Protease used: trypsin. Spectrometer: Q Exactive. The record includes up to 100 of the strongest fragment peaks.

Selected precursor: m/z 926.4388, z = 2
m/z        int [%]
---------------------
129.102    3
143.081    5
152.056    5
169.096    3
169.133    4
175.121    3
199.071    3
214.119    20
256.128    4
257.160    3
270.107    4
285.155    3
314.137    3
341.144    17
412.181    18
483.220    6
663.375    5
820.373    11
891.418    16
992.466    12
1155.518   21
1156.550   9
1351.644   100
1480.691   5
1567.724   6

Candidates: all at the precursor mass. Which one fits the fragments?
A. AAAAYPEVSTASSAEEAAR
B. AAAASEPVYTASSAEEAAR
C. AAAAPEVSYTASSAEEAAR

The answer is B, AAAASEPVYTASSAEEAAR.

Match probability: 99%
Peak identities: b2 (143.081), y1 (175.121), b3 (214.119), a4 (257.160), b4 (285.155), b6-H2O (483.220), y8 (820.373), y9 (891.418), y10 (992.466), y11 (1155.518), y13 (1351.644), y14 (1480.691), y15 (1567.724)